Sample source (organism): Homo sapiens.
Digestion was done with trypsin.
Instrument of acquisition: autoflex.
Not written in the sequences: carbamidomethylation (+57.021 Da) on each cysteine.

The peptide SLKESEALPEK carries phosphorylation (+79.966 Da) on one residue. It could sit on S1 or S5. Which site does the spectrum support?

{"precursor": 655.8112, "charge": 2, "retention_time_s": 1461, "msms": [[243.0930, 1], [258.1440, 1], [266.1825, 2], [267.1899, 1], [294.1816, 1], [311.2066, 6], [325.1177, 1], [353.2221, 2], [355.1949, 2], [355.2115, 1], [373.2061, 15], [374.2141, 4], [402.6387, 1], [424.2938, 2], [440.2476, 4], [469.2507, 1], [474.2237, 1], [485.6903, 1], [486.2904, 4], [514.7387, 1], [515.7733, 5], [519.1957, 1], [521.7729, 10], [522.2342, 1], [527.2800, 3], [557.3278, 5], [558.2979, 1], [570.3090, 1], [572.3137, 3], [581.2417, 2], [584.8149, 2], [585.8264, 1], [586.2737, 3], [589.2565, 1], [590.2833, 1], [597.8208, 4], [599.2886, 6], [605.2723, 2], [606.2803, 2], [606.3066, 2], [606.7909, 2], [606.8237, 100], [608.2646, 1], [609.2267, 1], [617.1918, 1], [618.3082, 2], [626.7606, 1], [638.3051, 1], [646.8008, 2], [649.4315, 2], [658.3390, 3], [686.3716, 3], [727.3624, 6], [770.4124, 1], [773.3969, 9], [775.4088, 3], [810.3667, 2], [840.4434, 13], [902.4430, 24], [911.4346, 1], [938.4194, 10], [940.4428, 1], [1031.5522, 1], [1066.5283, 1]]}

Judged by y9^2 at 515.7733, y7 at 773.3969 and y8 at 902.4430, the fit is to S1 and not to S5. The site is S1, and the peptide is written S[Phospho]LKESEALPEK.

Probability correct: 99%
Ion assignments:
258.1440 → y2-H2O
311.2066 → b3-H3PO4
355.1949 → y3-H2O
373.2061 → y3
440.2476 → b4-H3PO4
469.2507 → b9-H3PO4^2
486.2904 → y4
515.7733 → y9^2
527.2800 → b5-H3PO4
557.3278 → y5
572.3137 → y10^2
606.8237 → prec-H3PO4^2
686.3716 → y6
727.3624 → b7-H3PO4
773.3969 → y7
840.4434 → b8-H3PO4
902.4430 → y8
938.4194 → b8
1066.5283 → b10-H3PO4